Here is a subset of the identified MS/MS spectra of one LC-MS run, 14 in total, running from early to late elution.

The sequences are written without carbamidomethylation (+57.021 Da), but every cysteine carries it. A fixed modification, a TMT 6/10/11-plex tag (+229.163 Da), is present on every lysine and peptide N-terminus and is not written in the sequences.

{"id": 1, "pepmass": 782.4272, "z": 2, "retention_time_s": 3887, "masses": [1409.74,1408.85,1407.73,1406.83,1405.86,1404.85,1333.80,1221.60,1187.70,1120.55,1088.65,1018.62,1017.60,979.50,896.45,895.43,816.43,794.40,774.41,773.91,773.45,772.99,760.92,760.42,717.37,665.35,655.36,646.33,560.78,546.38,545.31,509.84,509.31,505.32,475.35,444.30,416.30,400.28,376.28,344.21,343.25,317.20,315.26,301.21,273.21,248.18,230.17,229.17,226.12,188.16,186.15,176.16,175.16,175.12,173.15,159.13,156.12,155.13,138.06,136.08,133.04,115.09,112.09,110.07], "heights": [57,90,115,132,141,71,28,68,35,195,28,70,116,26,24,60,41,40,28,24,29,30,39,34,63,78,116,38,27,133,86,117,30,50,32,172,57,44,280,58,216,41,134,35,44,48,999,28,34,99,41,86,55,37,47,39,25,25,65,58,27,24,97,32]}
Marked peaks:
y1+ +K	376.28
y2+ +E	505.32
y3+ +C	665.35
y4+ +E	794.40
y5+ +T	895.43
y7+ +PQ	1120.55
y7++	560.78
y8+ +T	1221.60
b1+ +L	343.25
b2+ +T	444.30
a1+	315.26
a2+	416.30
precursor-NH3++	773.91
imm C(cam)	133.04
tag ion	230.17
precursor-NH3++ M+1	774.41
Proposed sequence: LTPQTECEK
Probability correct: 99%
Calculated mass: 1562.8380 Da
Protein: Complement component 4 binding protein beta (C4BPB, A0A8I3MGP5)
Probable second peptide in the scan: SLDKDAVK [z=2] - y2+ 475.35, b3+ 545.31, y3+ 546.38, b5+ 1017.60, b7+ 1187.70

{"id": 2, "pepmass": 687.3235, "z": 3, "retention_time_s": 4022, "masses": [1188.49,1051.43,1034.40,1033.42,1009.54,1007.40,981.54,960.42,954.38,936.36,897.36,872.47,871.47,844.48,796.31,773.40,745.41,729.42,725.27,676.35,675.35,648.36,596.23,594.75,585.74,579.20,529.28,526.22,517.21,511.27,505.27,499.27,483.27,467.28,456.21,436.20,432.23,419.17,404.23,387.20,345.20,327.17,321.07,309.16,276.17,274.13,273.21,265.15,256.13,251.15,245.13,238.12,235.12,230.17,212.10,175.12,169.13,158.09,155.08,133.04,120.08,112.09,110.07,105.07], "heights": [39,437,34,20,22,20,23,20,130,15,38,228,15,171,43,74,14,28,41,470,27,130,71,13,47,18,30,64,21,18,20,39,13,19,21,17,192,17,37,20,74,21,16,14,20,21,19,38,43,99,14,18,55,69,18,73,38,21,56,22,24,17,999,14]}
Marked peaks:
y1+ +R	175.12
y2+ +T	276.17
y3+ +C	436.20
y4+ +C	596.23
y5+ +E	725.27
y6+ +A	796.31
y7+ +T	897.36
y8+ +G	954.38
y9+ +P	1051.43
y9++	526.22
y10+ +H	1188.49
y10++	594.75
b1+ +D	345.20
b2+ +S	432.23
b3+ +P	529.28
b4+ +F	676.35
b5+ +P	773.40
b6+ +V	872.47
b7++ +H	505.27
y1-NH3+	158.09
y3-NH3+	419.17
y4-NH3+	579.20
y8-H2O+	936.36
y9-H2O+	1033.42
y9-NH3+	1034.40
y9-H2O++	517.21
y10-H2O++	585.74
b3-H2O+	511.27
a2+	404.23
a4+	648.36
a5+	745.41
a6+	844.48
internal-PG	155.08
internal-HP	235.12
internal-PGT-H2O	238.12
internal-PF	245.13
internal-PGT	256.13
internal-CC	321.07
internal-PGTA	327.17
internal-PGTAE	456.21
imm H	110.07
imm R-NH3	112.09
imm F	120.08
imm C(cam)	133.04
tag ion	230.17
Proposed sequence: DSPFPVHPGTAECCTR
Probability correct: 99%
Calculated mass: 2058.9454 Da
Protein: Vitamin D-binding protein (GC, A0A8P0TJY2)

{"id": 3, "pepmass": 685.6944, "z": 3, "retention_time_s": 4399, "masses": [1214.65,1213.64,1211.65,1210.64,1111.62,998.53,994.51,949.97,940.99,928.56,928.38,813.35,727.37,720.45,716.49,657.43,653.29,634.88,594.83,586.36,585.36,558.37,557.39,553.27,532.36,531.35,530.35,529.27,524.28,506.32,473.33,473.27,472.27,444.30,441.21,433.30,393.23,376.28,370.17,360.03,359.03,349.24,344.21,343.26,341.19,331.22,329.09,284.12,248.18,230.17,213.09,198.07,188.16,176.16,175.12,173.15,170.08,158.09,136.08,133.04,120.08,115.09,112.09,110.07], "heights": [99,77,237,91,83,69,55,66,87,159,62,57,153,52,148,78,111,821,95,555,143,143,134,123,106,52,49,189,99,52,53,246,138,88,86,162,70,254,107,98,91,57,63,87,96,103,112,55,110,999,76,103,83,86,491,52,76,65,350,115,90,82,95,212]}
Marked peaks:
y1+ +R	175.12
y7+	727.37
y10++ +SSR	529.27
b1+ +T	331.22
b2+ +I	444.30
b3+ +I	557.39
b4+ +Y	720.45
b6+ +YD	998.53
b15++	940.99
y1-NH3+	158.09
y3-NH3+	370.17
internal-SRP	341.19
imm R-NH3	112.09
imm Y	136.08
tag ion	230.17
Proposed sequence: TIIYYDSSRPSGVPDR
Probability correct: 90%
Calculated mass: 2054.0636 Da

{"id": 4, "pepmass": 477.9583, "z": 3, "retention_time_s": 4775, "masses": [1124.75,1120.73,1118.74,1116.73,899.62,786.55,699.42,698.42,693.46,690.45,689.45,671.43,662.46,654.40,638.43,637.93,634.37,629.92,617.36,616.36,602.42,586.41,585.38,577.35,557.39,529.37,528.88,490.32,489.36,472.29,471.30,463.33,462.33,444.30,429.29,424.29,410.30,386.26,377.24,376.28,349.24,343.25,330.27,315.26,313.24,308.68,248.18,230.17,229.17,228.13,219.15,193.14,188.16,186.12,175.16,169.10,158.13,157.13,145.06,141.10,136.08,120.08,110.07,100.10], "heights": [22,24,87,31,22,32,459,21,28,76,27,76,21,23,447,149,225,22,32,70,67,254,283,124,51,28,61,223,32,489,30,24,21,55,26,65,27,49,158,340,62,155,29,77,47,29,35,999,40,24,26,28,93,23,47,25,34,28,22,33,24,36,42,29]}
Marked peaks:
y1+ +K	376.28
y2+ +N	490.32
y3+ +S	577.35
y4+ +G	634.37
b1+ +L	343.25
b2+ +E	472.29
b3+ +L	585.38
b4+ +N	699.42
y4-H2O+	616.36
y4-H2O++	308.68
a1+	315.26
a2+	444.30
a3+	557.39
a4+	671.43
internal-GS	145.06
internal-LN	228.13
tag ion	230.17
Proposed sequence: LELNVGSNK
Probability correct: 99%
Calculated mass: 1430.8499 Da

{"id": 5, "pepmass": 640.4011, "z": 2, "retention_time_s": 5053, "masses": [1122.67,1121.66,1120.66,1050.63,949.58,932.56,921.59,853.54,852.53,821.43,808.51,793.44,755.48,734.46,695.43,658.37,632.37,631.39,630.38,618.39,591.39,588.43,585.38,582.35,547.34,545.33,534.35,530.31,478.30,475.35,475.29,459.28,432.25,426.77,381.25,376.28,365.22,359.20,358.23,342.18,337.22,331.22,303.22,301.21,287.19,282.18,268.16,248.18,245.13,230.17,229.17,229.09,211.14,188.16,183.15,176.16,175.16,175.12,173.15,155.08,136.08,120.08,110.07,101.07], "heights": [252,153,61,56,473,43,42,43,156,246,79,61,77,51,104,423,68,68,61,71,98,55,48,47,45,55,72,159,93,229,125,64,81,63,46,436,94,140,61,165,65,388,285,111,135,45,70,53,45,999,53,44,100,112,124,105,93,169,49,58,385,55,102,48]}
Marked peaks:
y1+ +R	175.12
y3+ +PS	359.20
y5+ +LL	585.38
y7+ +GI	755.48
y8+ +P	852.53
y8++	426.77
y9+ +P	949.58
y9++	475.29
b1+ +T	331.22
b4+ +PPG	582.35
b5+ +I	695.43
b6+ +L	808.51
y2-NH3+	245.13
y3-NH3+	342.18
y9-NH3+	932.56
a1+	303.22
precursor-H2O++	631.39
internal-PGI	268.16
internal-PPGI	365.22
internal-PGIL	381.25
internal-PPGIL	478.30
internal-PPGILL	591.39
tag ion	230.17
Proposed sequence: TPPGILLPSR
Probability correct: 99%
Calculated mass: 1278.7863 Da
Protein: Fibrinogen alpha chain (FGA, A0A8I3NBI4)

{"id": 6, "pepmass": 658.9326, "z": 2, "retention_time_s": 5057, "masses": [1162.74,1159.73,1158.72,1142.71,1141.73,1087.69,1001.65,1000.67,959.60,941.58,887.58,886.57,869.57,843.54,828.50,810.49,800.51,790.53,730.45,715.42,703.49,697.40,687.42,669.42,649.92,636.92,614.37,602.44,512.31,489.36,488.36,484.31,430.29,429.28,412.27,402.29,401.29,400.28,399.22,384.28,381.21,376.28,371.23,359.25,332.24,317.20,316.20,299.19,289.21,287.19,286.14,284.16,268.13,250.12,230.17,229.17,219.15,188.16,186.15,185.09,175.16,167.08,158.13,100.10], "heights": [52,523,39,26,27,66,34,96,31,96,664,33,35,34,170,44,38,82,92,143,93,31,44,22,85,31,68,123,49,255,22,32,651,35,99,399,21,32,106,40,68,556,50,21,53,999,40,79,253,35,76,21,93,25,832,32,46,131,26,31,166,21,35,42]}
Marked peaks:
y1+ +K	376.28
y2+ +I	489.36
y3+ +L	602.44
y4+ +T	703.49
y5+ +S	790.53
y6+ +P	887.58
y7+ +L	1000.67
b1+ +S	317.20
b2+ +L	430.29
b4+ +PS	614.37
b5+ +T	715.42
b6+ +L	828.50
b7+ +I	941.58
y1-NH3+	359.25
y6-H2O+	869.57
b2-H2O+	412.27
b6-H2O+	810.49
a1+	289.21
a2+	402.29
a5+	687.42
a6+	800.51
precursor-H2O++	649.92
internal-PS-H2O	167.08
internal-PS	185.09
internal-PST-H2O	268.13
internal-PST	286.14
internal-LPST	399.22
internal-PSTLI	512.31
tag ion	230.17
Proposed sequence: SLPSTLIK
Probability correct: 99%
Calculated mass: 1315.8481 Da

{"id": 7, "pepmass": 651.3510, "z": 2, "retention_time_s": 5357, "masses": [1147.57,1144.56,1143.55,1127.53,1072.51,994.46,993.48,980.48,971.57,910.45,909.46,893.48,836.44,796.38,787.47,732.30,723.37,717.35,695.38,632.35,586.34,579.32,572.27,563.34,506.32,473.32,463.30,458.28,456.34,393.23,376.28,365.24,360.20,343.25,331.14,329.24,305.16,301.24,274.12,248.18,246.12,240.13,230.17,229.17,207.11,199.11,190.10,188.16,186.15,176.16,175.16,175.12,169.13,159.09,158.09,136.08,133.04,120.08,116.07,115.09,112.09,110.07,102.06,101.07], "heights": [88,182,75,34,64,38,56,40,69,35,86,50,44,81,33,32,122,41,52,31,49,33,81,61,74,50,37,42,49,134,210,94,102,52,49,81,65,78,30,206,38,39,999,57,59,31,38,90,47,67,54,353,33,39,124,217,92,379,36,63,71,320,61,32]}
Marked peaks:
y1+ +R	175.12
y5+	579.32
y7+ +GC	796.38
y8+ +L	909.46
b1+ +Y	393.23
b2+ +L	506.32
b3+ +G	563.34
b4+ +C	723.37
b5+ +L	836.44
b6+ +G	893.48
y1-NH3+	158.09
y2-NH3+	305.16
a1+	365.24
internal-LGC	331.14
imm R-NH3	112.09
imm F	120.08
imm C(cam)	133.04
imm Y	136.08
tag ion	230.17
Proposed sequence: YLGCLGSFR
Probability correct: 99%
Calculated mass: 1300.6801 Da

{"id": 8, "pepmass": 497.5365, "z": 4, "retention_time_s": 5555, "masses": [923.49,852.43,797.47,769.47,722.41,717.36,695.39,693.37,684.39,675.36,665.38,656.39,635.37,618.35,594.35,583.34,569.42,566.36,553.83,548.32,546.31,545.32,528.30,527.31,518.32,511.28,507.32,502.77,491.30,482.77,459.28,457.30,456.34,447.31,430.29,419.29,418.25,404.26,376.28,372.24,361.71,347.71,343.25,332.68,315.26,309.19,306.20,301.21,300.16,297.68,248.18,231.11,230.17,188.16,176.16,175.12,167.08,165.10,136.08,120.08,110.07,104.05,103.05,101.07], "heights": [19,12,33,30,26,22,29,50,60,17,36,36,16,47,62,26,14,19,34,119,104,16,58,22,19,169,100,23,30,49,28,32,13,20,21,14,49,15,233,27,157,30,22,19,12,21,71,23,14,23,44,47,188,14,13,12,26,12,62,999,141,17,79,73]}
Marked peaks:
y1+ +K	376.28
y2+ +M	507.32
y3+ +Q	635.37
b1+ +L	343.25
b2+ +N	457.30
b3+ +H	594.35
b3++	297.68
b4+ +Q	722.41
b4++	361.71
b5++ +L	418.25
b6++ +E	482.77
b7++ +G	511.28
y3-NH3+	618.35
b7-NH3++	502.77
a1+	315.26
a3+	566.36
internal-LEG	300.16
imm Q	101.07
imm M	104.05
imm H	110.07
imm F	120.08
tag ion	230.17
Proposed sequence: LNHQLEGLAFQMK
Probability correct: 99%
Calculated mass: 1986.1126 Da
Protein: Apolipoprotein A-IV (APOA4, E2RE76)

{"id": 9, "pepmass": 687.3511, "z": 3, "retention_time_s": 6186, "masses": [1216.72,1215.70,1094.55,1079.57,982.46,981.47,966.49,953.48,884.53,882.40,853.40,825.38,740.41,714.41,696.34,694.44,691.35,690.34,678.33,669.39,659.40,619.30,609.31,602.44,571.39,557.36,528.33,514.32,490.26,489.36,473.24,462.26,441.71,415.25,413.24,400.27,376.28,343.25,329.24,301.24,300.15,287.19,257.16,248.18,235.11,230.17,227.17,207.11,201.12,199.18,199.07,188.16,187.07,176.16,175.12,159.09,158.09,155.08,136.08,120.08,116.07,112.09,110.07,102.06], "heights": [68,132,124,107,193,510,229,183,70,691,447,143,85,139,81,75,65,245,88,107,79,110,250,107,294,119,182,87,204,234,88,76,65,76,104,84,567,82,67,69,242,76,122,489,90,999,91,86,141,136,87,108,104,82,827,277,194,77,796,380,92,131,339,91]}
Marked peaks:
y1+ +R	175.12
y4+ +SLD	490.26
y5+ +E	619.30
y6+ +A	690.34
y7+ +Y	853.40
y8+ +L	966.49
y9+ +I	1079.57
b3+ +TYD	609.31
b4+ +S	696.34
b5+ +E	825.38
b6+ +G	882.40
b7+ +V	981.47
b8+ +I	1094.55
y1-NH3+	158.09
y4-NH3+	473.24
b4-H2O+	678.33
a7+	953.48
internal-EG	187.07
internal-IL-CO	199.18
internal-SL	201.12
internal-YA-CO	207.11
internal-IL	227.17
internal-YA	235.11
imm E	102.06
imm R-NH3	112.09
imm Y	136.08
tag ion	230.17
Proposed sequence: TYDSEGVILYAESLDR
Probability correct: 99%
Calculated mass: 2059.0313 Da

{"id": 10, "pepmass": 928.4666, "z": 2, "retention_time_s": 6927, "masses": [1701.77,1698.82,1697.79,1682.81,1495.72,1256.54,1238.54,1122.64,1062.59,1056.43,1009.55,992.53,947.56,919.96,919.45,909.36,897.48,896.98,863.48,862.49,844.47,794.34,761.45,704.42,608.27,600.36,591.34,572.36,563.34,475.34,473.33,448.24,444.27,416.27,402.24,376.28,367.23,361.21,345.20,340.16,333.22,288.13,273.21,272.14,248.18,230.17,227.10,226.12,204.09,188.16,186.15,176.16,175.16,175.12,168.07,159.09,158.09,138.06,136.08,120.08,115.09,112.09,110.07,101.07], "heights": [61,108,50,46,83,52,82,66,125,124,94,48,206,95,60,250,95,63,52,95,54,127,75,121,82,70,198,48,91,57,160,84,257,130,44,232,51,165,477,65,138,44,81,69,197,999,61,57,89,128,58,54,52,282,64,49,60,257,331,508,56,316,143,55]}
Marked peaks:
y1+ +R	175.12
y3+ +LN	402.24
y8+	947.56
y9+ +D	1062.59
y13+	1495.72
b1+ +M	361.21
b2+ +S	448.24
b3+ +C	608.27
b5+ +AD	794.34
b6+ +D	909.36
b7+ +F	1056.43
b9+ +LS	1256.54
y1-NH3+	158.09
y2-NH3+	272.14
b9-H2O+	1238.54
a1+	333.22
precursor-H2O++	919.45
imm R-NH3	112.09
imm F	120.08
tag ion	230.17
Proposed sequence: MSCADDFLSVVLNR
Probability correct: 99%
Calculated mass: 1854.9171 Da
Protein: Albumin (ALB, A0A8C0P0P8)

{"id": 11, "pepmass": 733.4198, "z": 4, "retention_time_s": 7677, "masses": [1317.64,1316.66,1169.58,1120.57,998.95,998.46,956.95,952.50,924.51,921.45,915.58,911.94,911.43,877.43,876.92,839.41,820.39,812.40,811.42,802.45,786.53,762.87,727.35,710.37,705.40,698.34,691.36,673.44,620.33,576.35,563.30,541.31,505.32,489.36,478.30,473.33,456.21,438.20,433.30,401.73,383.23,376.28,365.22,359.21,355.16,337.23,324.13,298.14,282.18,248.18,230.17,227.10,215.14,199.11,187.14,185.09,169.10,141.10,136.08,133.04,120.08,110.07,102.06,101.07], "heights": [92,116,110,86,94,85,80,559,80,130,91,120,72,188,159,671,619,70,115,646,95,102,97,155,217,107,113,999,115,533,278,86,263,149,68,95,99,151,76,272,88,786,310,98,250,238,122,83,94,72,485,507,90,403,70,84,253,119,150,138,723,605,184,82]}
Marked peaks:
y1+ +K	376.28
y2+ +I	489.36
y4+ +PS	673.44
y4++	337.23
y5+ +I	786.53
y6+ +E	915.58
b3+ +FAD	563.30
b4+ +F	710.37
b5+ +E	839.41
b6+ +L	952.50
a5+	811.42
a6+	924.51
internal-LPA	282.18
internal-PEQ	355.16
internal-PAIT	383.23
internal-PEQT	456.21
internal-PEQTIE	698.34
imm Q	101.07
imm E	102.06
imm F	120.08
tag ion	230.17
Proposed sequence: FADFELPAITIPEQTIEIPSIK
Probability correct: 90%
Calculated mass: 2929.6458 Da
Protein: Apolipoprotein B (APOB, A0A8I3S4D1)

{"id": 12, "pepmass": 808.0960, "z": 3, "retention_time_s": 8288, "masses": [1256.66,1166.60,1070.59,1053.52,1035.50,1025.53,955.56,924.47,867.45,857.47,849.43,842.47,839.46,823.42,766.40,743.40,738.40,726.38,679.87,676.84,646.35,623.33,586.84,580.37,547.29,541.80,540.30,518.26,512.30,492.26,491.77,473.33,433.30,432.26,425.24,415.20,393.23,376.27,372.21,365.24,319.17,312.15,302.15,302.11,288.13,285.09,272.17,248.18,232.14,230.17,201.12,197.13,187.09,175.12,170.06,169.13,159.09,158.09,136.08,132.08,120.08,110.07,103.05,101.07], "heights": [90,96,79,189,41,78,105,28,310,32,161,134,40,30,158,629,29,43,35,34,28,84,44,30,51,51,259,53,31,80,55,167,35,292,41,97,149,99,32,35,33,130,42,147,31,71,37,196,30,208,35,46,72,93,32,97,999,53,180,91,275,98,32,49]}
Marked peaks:
y1+ +R	175.12
y2+ +G	232.14
y3+ +S	319.17
y4+ +L	432.26
y5+ +D	547.29
y6+ +V	646.35
y7+ +P	743.40
y7++	372.21
y8+ +V	842.47
y9+ +L	955.56
y10+ +D	1070.59
y11+ +W	1256.66
b1+ +Y	393.23
b2+ +F	540.30
b4+ +PE	766.40
b5+ +T	867.45
b6+ +W	1053.52
b7+ +I	1166.60
y1-NH3+	158.09
y3-NH3+	302.15
y7-NH3+	726.38
b5-H2O+	849.43
b6-H2O+	1035.50
a1+	365.24
a2+	512.30
a4+	738.40
a6+	1025.53
internal-VP-CO	169.13
internal-VP	197.13
internal-LS	201.12
internal-TW	288.13
internal-WD	302.11
internal-PVD	312.15
internal-IWD	415.20
internal-DLVP	425.24
imm F	120.08
imm Y	136.08
imm W	159.09
tag ion	230.17
Proposed sequence: YFPETWIWDLVPVDLSGR
Probability correct: 99%
Calculated mass: 2421.2572 Da

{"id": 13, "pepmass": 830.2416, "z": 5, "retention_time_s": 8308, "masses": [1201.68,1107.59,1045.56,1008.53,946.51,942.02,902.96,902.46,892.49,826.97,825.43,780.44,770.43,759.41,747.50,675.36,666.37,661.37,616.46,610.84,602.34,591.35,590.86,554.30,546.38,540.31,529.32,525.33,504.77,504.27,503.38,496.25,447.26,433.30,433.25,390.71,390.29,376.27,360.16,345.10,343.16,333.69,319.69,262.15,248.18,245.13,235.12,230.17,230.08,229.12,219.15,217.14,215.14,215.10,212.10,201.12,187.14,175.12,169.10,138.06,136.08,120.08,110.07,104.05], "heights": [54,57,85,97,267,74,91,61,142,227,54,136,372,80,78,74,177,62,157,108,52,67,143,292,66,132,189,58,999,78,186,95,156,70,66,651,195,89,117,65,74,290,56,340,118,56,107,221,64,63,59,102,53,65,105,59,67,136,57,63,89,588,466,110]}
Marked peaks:
y1+ +R	175.12
y8+	946.51
y17++	902.46
b5++	525.33
b6++ +M	590.86
b9++ +PFD	770.43
b10++ +L	826.97
b11++ +M	892.49
b12++ +V	942.02
internal-PFD	360.16
internal-VFVT	447.26
imm M	104.05
imm H	110.07
imm F	120.08
imm Y	136.08
tag ion	230.17
y17++ M+1	902.96
Proposed sequence: FFKPAMPFDLMVFVTNPDGSPAPHVPVGIQNYR
Probability correct: 90%
Calculated mass: 4146.1629 Da
Protein: Complement C3 (C3, A0A8C0NYP3)

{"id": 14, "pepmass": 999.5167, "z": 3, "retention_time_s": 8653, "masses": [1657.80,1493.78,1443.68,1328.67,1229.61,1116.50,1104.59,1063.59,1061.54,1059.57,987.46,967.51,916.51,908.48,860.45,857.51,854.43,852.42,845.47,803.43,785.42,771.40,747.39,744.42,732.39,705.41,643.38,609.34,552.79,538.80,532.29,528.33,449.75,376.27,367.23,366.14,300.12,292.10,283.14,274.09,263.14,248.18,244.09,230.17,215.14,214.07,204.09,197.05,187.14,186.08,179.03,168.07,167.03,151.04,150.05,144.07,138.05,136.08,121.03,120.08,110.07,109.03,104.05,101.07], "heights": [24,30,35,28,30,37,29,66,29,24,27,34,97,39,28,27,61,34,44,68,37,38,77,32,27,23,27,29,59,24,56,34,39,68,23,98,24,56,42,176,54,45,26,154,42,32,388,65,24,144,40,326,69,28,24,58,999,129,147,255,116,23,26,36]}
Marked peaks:
y6+	771.40
y8+ +TD	987.46
y9+ +E	1116.50
y10+ +L	1229.61
y11+ +V	1328.67
y12+ +D	1443.68
y14+ +TL	1657.80
b3+ +QVA	528.33
b6+ +MGS	803.43
b7+ +L	916.51
b8+ +F	1063.59
b6-H2O+	785.42
imm Q	101.07
imm M	104.05
imm H	110.07
imm F	120.08
imm Y	136.08
tag ion	230.17
Proposed sequence: QVAMGSLFYLTLDVLETDCHVLSR
Probability correct: 90%
Calculated mass: 2995.5350 Da
Protein: Histidine-rich glycoprotein (FETUB, A0A8C0NY37)

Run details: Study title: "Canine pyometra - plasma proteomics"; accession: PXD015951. The biological material was derived from Canis lupus familiaris. Plasma proteome profiles of dogs with pyometra, a uterine inflammatory disease from secondary bacterial infection, were compared with clinically healthy dogs. Six healthy and six affected bitches were analysed with TMT sixplex labelling, with a pooled internal standard in each set. The sample: material: blood plasma. enzyme=trypsin. The instrument in this experiment was Q Exactive Plus.